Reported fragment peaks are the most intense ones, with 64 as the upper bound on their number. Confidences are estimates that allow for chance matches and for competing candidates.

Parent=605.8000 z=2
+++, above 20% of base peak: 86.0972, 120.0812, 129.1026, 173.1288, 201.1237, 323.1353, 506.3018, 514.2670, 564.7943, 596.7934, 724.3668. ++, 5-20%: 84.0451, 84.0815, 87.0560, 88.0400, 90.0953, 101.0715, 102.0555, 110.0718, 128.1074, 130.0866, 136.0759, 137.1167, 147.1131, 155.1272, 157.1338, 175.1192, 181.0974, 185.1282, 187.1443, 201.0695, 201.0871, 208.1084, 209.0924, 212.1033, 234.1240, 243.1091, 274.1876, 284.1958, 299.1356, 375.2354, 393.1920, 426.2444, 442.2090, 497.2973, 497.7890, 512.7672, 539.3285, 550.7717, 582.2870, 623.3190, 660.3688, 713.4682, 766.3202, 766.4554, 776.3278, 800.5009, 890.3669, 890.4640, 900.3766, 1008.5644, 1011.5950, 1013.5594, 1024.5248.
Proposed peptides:
* QPNFTTM(ox)SLR (0.90)
Monoisotopic mass: 1209.5812 Da
Precursor error: +3.5 ppm
Intensity explained: 29%
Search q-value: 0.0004
Protein match: LD31822p (Nepl3, Q9VMU6)
Precursor neutral mass: 1209.585 Da
Residues the ladder does not order: Q1-F4, T6-M7, S8-L9
Ions assigned: 596.7934 p-18^2, 86.0972 L/I immonium, 323.1353 b3-17, 120.0812 F immonium, 724.3668 y6, 175.1192 y1, 623.3190 y5, 208.1084 b2-18, 87.0560 N immonium, 101.0715 a1, 660.3688 y6-64, 84.0451 Q-17 immonium, 209.0924 b2-17, 375.2354 y3

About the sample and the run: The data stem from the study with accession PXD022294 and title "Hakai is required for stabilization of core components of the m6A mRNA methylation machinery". Derived from Drosophila melanogaster. Conditions of this sample: strain: S2R+; material: cells; silac mix: Hakai knockdown (heavy) vs lacZ control knockdown (light), forward. Digestion: trypsin. The spectra come from Q Exactive Plus, and fragmentation was by HCD.